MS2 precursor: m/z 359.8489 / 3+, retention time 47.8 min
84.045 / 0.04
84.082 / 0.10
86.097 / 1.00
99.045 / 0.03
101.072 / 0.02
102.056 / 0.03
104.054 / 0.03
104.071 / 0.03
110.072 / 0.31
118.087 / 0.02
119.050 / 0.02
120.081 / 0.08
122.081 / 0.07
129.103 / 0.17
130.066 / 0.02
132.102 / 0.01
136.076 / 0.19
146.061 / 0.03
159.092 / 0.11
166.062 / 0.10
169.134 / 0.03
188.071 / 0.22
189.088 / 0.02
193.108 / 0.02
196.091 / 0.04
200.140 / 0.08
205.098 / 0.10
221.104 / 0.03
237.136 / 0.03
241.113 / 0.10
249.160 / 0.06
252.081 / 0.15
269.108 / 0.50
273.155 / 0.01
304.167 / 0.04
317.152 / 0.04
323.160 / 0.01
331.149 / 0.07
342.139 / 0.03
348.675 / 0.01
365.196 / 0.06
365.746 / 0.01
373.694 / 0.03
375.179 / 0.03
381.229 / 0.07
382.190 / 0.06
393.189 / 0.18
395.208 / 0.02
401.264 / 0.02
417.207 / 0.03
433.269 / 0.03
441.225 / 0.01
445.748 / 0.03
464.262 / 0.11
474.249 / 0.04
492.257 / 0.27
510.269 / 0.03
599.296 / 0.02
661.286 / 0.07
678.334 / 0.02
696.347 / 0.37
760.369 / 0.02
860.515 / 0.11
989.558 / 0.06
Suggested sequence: IMHPGTHVW
Estimated confidence: 99%
Modified residues: none
Bond coverage: 6 of 8
Explained peaks:
84.045 / 0.04 (?)
84.082 / 0.10 (?)
86.097 / 1.00 (imm L/I)
99.045 / 0.03 (?)
101.072 / 0.02 (?)
102.056 / 0.03 (?)
104.054 / 0.03 (imm M)
104.071 / 0.03 (?)
110.072 / 0.31 (imm H)
118.087 / 0.02 (?)
119.050 / 0.02 (?)
120.081 / 0.08 (?)
122.081 / 0.07 (?)
129.103 / 0.17 (?)
130.066 / 0.02 (?)
132.102 / 0.01 (?)
136.076 / 0.19 (?)
146.061 / 0.03 (?)
159.092 / 0.11 (imm W)
166.062 / 0.10 (?)
169.134 / 0.03 (?)
188.071 / 0.22 (?)
189.088 / 0.02 (?)
193.108 / 0.02 (?)
196.091 / 0.04 (?)
200.140 / 0.08 (?)
205.098 / 0.10 (y1)
221.104 / 0.03 (?)
237.136 / 0.03 (?)
241.113 / 0.10 (?)
249.160 / 0.06 (?)
252.081 / 0.15 (?)
269.108 / 0.50 (?)
273.155 / 0.01 (?)
304.167 / 0.04 (y2)
317.152 / 0.04 (?)
323.160 / 0.01 (?)
331.149 / 0.07 (?)
342.139 / 0.03 (?)
348.675 / 0.01 (y6++)
365.196 / 0.06 (?)
365.746 / 0.01 (?)
373.694 / 0.03 (?)
375.179 / 0.03 (?)
381.229 / 0.07 (?)
382.190 / 0.06 (b3)
393.189 / 0.18 (internal HPGT)
395.208 / 0.02 (internal GTHV)
401.264 / 0.02 (?)
417.207 / 0.03 (y7++)
433.269 / 0.03 (?)
441.225 / 0.01 (y3)
445.748 / 0.03 (?)
464.262 / 0.11 (?)
474.249 / 0.04 (?)
492.257 / 0.27 (internal PGTHV)
510.269 / 0.03 (?)
599.296 / 0.02 (y5)
661.286 / 0.07 (?)
678.334 / 0.02 (y6-H2O)
696.347 / 0.37 (y6)
760.369 / 0.02 (?)
860.515 / 0.11 (?)
989.558 / 0.06 (?)

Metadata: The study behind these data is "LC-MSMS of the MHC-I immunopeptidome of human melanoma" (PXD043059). Source species: Homo sapiens. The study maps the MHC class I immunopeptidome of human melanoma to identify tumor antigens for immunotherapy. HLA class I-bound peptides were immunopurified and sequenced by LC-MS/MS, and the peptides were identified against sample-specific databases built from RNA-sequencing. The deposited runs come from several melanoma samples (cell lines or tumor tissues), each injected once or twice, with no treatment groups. The experiment did not involve protease digestion of the sample. The peptides were measured on orbitrap.